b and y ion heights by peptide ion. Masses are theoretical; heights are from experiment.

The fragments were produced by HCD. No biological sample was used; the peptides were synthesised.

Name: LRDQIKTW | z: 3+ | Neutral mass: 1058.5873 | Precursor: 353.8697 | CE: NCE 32
# m/z,Height,ion
193.113,5.0,b3^2+
205.097,34.0,y1
257.143,3.0,b4^2+
270.192,24.0,b2
306.145,40.0,y2
385.219,86.0,b3
428.256,11.0,b7^2+
434.240,39.0,y3
473.759,2.0,y7^2+
513.278,100.0,b4
547.324,3.0,y4
626.362,20.0,b5
754.457,9.0,b6

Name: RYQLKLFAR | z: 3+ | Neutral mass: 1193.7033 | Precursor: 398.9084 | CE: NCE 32
# m/z,Height,ion
175.119,28.0,y1
224.619,4.0,b3^2+
246.156,15.0,y2
317.705,3.0,y5^2+
320.172,18.0,b2
393.224,69.0,y3
401.750,10.0,b6^2+
448.230,55.0,b3
506.309,100.0,y4
561.314,31.0,b4
634.404,22.0,y5
689.409,19.0,b5
747.488,4.0,y6

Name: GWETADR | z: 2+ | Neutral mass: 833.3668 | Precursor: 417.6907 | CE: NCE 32
# m/z,Height,ion
175.119,38.0,y1
244.108,47.0,b2
290.146,6.0,y2
361.183,14.0,y3
462.231,54.0,y4
591.273,100.0,y5

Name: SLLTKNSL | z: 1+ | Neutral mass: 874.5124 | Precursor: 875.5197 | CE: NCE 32
# m/z,Height,ion
201.123,96.0,b2
219.134,4.0,y2
314.207,91.0,b3
333.177,16.0,y3
415.255,91.0,b4
461.272,100.0,y4
543.350,14.0,b5
562.320,74.0,y5
657.393,87.0,b6
675.404,28.0,y6
744.425,36.0,b7

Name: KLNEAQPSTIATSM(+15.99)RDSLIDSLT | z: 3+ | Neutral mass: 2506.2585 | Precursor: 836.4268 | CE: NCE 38
# m/z,Height,ion
120.066,31.0,y1
233.150,22.0,y2
242.186,8.0,b2
278.658,4.0,b5^2+
342.687,9.0,b6^2+
356.229,11.0,b3
434.730,3.0,b8^2+
485.272,21.0,b4
556.309,31.0,b5
684.367,100.0,b6
781.420,4.0,b7
868.452,10.0,b8
880.436,7.0,b16^2+
923.952,14.0,b17^2+
969.500,26.0,b9
980.494,12.0,b18^2+
1082.584,7.0,b10
1094.549,6.0,b20^2+
1153.621,4.0,b11

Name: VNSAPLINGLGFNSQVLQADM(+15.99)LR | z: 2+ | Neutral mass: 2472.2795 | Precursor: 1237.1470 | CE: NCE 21
# m/z,Height,ion
175.119,8.3,y1
550.265,16.7,y4
582.325,8.3,b6
621.302,25.0,y5
695.409,25.0,b7
749.361,25.0,y6
809.452,8.3,b8
862.445,25.0,y7
961.514,16.7,y8
979.557,16.7,b10
1051.557,100.0,y19^2+
1087.075,8.3,y20^2+
1130.591,8.3,y21^2+
1176.604,8.3,y10
1290.647,16.7,y11
1494.737,25.0,y13
1664.842,16.7,y15
1778.885,16.7,y16

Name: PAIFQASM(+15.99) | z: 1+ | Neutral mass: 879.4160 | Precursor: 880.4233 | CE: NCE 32
# m/z,Height,ion
166.053,20.0,y1
169.097,88.0,b2
253.085,37.0,y2
282.181,100.0,b3
324.122,24.0,y3
429.250,42.0,b4
452.181,18.0,y4
557.308,34.0,b5
599.249,16.0,y5
628.345,30.0,b6
715.377,9.0,b7